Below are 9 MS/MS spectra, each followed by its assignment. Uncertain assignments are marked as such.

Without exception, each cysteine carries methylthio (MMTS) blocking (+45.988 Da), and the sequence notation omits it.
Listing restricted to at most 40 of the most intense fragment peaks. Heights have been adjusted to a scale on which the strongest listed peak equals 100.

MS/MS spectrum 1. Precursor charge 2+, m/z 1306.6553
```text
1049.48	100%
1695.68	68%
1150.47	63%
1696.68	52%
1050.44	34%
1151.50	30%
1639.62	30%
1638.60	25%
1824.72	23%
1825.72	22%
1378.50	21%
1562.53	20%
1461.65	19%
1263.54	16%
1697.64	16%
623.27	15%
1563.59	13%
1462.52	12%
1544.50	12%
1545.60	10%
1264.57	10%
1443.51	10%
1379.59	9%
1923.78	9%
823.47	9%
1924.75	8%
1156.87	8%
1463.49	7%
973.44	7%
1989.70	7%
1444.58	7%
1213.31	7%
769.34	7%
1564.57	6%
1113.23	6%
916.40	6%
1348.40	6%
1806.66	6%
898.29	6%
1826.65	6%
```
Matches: {"SVLSWDVEGPYDITPESLSLFTR via the M+1 peak": 0.99}
Calculated mass: 2610.2853 Da
Precursor neutral mass: 2611.296 Da (M+1 peak)
Peak assignments: 623.27 is y5, 769.34 is b7-18, 823.47 is y7, 898.29 is b8-18, 916.40 is b8, 973.44 is b9, 1049.48 is y9, 1050.44 is y9 M+1, 1113.23 is y19^2, 1150.47 is y10, 1151.50 is y10 M+1, 1156.87 is y20^2, 1213.31 is y21^2, 1263.54 is y11, 1264.57 is y11 M+1, 1348.40 is b12, 1378.50 is y12, 1379.59 is y12 M+1, 1443.51 is b13-18, 1444.58 is b13-18 M+1, 1461.65 is b13, 1462.52 is b13 M+1, 1544.50 is b14-18, 1545.60 is b14-18 M+1, 1562.53 is b14, 1563.59 is b14 M+1, 1638.60 is y14, 1639.62 is y14 M+1, 1695.68 is y15, 1696.68 is y15 M+1, 1806.66 is y16-18, 1824.72 is y16, 1825.72 is y16 M+1, 1923.78 is y17, 1924.75 is y17 M+1

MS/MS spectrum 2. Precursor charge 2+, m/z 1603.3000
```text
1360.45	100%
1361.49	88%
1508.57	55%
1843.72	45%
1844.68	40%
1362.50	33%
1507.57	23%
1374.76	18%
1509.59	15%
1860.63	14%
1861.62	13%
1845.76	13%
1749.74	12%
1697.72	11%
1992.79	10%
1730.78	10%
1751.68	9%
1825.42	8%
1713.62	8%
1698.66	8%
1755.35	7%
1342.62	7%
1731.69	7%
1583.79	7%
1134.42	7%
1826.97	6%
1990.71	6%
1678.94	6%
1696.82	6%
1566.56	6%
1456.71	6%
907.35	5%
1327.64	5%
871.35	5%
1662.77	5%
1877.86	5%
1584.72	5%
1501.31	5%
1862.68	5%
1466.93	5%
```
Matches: {"VMILPSVTDEQIQELFPEGAVDSVSMPSGK via the M+2 peak": 0.70, "VMILPSVTDEQ(deam)IQELFPEGAVDSVSMPSGK via the M+1 peak": 0.20}
The 1 Da shift has two readings: isotope or deamidation.
Precursor neutral mass: 3204.585 Da (M+2 peak)
Peak assignments under the best match: 907.35 is y9, 1134.42 is y12, 1342.62 is y14-18, 1360.45 is y14, 1361.49 is y14 M+1, 1507.57 is y15, 1566.56 is b14-17, 1583.79 is b14, 1584.72 is b14 M+1, 1678.94 is b15-18, 1696.82 is b15, 1749.74 is y17, 1826.97 is b16-17, 1843.72 is b16, 1844.68 is b16 M+1, 1860.63 is y18-17, 1861.62 is y18-17 M+1, 1877.86 is y18, 1990.71 is y19

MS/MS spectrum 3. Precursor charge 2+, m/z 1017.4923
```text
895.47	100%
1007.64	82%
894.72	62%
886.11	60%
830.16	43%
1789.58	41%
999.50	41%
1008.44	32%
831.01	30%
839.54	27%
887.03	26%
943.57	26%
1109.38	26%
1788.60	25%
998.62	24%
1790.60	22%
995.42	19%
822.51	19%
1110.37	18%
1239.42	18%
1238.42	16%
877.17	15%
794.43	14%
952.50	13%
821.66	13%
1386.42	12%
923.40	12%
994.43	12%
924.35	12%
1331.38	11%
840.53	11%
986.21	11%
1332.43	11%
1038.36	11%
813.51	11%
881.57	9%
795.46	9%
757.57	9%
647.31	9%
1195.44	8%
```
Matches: {"FPEVEVHRDEFTSSQPK via the M+2 peak": 0.65, "FPEVEVHRDEFTSSQ(deam)PK via the M+1 peak": 0.30}
The 1 Da shift has two readings: isotope or deamidation.
Precursor neutral mass: 2032.970 Da (M+2 peak)
Peak assignments under the best match: 647.31 is y6, 794.43 is y7, 795.46 is y7 M+1, 830.16 is y14^2, 894.72 is y15^2 or b15^2, 923.40 is y8, 994.43 is b8, 1007.64 is precursor-18^2, 1038.36 is y9, 1109.38 is b9, 1110.37 is b9 M+1, 1238.42 is b10, 1331.38 is y11, 1332.43 is y11 M+1, 1788.60 is b15

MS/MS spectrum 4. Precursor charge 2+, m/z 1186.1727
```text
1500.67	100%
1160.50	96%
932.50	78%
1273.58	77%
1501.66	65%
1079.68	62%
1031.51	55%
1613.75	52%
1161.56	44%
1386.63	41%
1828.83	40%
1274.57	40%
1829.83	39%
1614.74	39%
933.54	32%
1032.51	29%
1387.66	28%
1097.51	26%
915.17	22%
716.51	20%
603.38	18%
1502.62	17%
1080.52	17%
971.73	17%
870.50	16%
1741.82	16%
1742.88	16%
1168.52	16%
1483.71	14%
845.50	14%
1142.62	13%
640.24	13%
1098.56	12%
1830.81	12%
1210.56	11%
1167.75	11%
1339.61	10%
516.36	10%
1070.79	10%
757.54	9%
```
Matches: {"LVSEISQLNLLEVSELSGALKK via the M+1 peak": 0.98}
Calculated mass: 2369.3417 Da
Precursor neutral mass: 2370.331 Da (M+1 peak)
Peak assignments: 516.36 is y5, 603.38 is y6, 716.51 is y7, 757.54 is b7, 845.50 is y8, 870.50 is b8, 915.17 is y17^2, 932.50 is y9, 933.54 is y9 M+1, 971.73 is y18^2, 1031.51 is y10, 1032.51 is y10 M+1, 1079.68 is y20^2, 1097.51 is b10, 1098.56 is b10 M+1, 1142.62 is y11-18, 1160.50 is y11, 1161.56 is y11 M+1, 1210.56 is b11, 1273.58 is y12, 1274.57 is y12 M+1, 1339.61 is b12, 1386.63 is y13, 1387.66 is y13 M+1, 1483.71 is y14-17, 1500.67 is y14, 1501.66 is y14 M+1, 1613.75 is y15, 1614.74 is y15 M+1, 1741.82 is y16, 1742.88 is y16 M+1, 1828.83 is y17, 1829.83 is y17 M+1

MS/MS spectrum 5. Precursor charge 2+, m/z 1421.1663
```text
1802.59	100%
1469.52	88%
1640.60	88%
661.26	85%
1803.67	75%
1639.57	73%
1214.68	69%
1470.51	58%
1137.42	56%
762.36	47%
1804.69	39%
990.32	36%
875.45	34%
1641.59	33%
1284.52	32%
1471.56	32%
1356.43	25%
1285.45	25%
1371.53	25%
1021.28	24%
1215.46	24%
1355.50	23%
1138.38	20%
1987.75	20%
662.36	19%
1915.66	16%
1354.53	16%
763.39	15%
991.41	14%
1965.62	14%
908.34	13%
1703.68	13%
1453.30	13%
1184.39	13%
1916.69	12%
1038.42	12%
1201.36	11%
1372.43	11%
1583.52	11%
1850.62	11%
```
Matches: {"LNANPNDDAIYGINAFFDLTPEEMR via the M+1 peak": 0.98}
Calculated mass: 2839.3123 Da
Precursor neutral mass: 2840.318 Da (M+1 peak)
Peak assignments: 661.26 is y5, 662.36 is y5 M+1, 762.36 is y6, 763.39 is y6 M+1, 875.45 is y7, 908.34 is b9-17, 990.32 is y8, 991.41 is y8 M+1, 1021.28 is b10-17, 1038.42 is b10, 1137.42 is y9, 1138.38 is y9 M+1, 1184.39 is b11-17, 1201.36 is b11, 1214.68 is y21^2, 1284.52 is y10, 1285.45 is y10 M+1, 1354.53 is b13-17, 1355.50 is y11, 1371.53 is b13, 1372.43 is b13 M+1, 1469.52 is y12, 1470.51 is y12 M+1, 1639.57 is y14, 1640.60 is y14 M+1, 1703.68 is b16, 1802.59 is y15, 1803.67 is y15 M+1, 1850.62 is b17, 1915.66 is y16, 1916.69 is y16 M+1

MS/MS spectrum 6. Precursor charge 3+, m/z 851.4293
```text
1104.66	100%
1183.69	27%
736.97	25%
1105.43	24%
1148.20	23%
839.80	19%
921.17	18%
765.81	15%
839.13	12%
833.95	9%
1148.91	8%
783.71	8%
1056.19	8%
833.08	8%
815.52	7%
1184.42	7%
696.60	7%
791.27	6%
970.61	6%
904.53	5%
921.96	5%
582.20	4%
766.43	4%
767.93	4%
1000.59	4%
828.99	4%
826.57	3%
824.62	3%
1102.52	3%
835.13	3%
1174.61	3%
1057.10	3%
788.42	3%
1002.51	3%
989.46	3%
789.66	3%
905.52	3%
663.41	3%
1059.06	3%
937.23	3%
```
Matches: {"MTTSLNNNLSELDTLLQDLSNSK via the M+1 peak": 0.60}
Precursor neutral mass: 2551.266 Da (M+1 peak)
Peak assignments: 663.41 is y6, 767.93 is b14^2, 791.27 is y7, 824.62 is b15^2, 904.53 is y8, 905.52 is y8 M+1, 989.46 is b9, 1002.51 is b18^2, 1059.06 is b19^2, 1102.52 is b20^2

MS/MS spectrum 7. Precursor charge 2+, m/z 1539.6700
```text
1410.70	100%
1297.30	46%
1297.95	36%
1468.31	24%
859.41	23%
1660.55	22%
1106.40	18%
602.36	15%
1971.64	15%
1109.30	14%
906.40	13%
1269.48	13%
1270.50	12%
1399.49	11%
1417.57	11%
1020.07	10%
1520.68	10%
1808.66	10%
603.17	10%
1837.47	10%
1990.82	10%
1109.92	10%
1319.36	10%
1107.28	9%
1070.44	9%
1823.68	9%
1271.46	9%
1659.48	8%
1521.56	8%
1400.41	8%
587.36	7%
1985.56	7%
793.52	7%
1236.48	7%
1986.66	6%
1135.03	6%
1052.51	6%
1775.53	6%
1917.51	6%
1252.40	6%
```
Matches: {"AADPEPYDPNPSYN(deam)FEYSINDAVTGDSK via the M+1 peak": 0.90}
Calculated mass: 3076.3098 Da
Precursor neutral mass: 3077.325 Da (M+1 peak)
Peak assignments: 859.41 is b8, 906.40 is y9, 1070.44 is b10, 1106.40 is y11, 1107.28 is y11 M+1, 1109.92 is y20^2, 1236.48 is b12-18, 1252.40 is y12-17, 1269.48 is y12, 1270.50 is y12 M+1, 1297.30 is y23^2, 1399.49 is b13-18, 1410.70 is y25^2, 1417.57 is b13, 1468.31 is y26^2, 1660.55 is y15, 1808.66 is b16, 1823.68 is y16, 1971.64 is b17, 1990.82 is y18-17

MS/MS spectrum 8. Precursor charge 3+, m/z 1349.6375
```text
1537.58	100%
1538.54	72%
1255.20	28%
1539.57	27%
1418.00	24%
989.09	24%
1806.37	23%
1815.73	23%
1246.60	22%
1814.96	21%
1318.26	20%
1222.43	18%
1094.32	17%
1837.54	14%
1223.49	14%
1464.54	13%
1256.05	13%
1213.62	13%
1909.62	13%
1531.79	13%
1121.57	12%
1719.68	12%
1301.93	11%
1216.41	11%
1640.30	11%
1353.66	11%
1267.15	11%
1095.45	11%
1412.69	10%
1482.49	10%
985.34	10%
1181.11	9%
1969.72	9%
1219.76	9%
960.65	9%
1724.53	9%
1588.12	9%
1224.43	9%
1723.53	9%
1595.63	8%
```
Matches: {"NFGVPNNEIQVAQ(deam)GSYSYTGPDGIPVQVTYVADEGGFR": 0.40, "NFGVPNNEIQVAQGSYSYTGPDGIPVQ(deam)VTYVADEGGFR": 0.20, "NFGVPNNEIQ(deam)VAQGSYSYTGPDGIPVQVTYVADEGGFR": 0.10}
The fragments leave the site open.
Precursor neutral mass: 4045.891 Da
Peak assignments under the best match: 960.65 is y18^2, 985.34 is b9, 989.09 is y19^2, 1213.62 is y11, 1318.26 is y25^2, 1353.66 is b26^2, 1412.69 is b13, 1418.00 is y27^2 or b27^2, 1531.79 is y29^2, 1537.58 is y14, 1538.54 is y14 M+1, 1588.12 is y30^2, 1719.68 is b16, 1806.37 is b34^2 or y34-18^2, 1969.72 is b18

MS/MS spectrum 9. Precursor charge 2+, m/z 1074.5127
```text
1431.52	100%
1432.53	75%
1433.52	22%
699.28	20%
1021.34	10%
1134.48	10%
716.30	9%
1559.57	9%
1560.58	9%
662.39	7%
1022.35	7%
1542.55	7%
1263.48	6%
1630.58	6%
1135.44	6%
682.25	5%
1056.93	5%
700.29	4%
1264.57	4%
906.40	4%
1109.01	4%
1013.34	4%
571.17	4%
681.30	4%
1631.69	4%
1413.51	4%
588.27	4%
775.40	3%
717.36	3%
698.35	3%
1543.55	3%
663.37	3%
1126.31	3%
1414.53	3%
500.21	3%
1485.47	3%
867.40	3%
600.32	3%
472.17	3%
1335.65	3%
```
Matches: {"MVDGNAQPAEIDMLWELSK via the M+1 peak": 0.99}
Calculated mass: 2146.0075 Da
Precursor neutral mass: 2147.011 Da (M+1 peak)
Peak assignments: 500.21 is b5-17, 571.17 is b6-17, 588.27 is b6, 662.39 is y5, 663.37 is y5 M+1, 698.35 is b7-18, 699.28 is b7-17, 700.29 is b7-17 M+1, 716.30 is b7 or y12^2, 775.40 is y6, 867.40 is b9-17, 906.40 is y7, 1013.34 is b10, 1021.34 is y8, 1022.35 is y8 M+1, 1126.31 is b11, 1134.48 is y9, 1135.44 is y9 M+1, 1263.48 is y10, 1264.57 is y10 M+1, 1413.51 is y12-18, 1431.52 is y12, 1432.53 is y12 M+1, 1485.47 is b14, 1542.55 is y13-17, 1543.55 is y13-17 M+1, 1559.57 is y13, 1560.58 is y13 M+1, 1630.58 is y14, 1631.69 is y14 M+1

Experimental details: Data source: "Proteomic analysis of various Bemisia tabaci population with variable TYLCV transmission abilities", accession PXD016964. Organism of origin: Bemisia tabaci. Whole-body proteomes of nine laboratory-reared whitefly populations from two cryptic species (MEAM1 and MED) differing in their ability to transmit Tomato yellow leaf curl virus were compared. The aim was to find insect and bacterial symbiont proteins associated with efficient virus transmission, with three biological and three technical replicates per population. Experimental condition: material: whole adult insects; medium: cotton seedlings. Proteins were proteolysed with trypsin. Instrument: LTQ Orbitrap Velos. Fragments were measured at unit resolution, so match them within 0.5 m/z.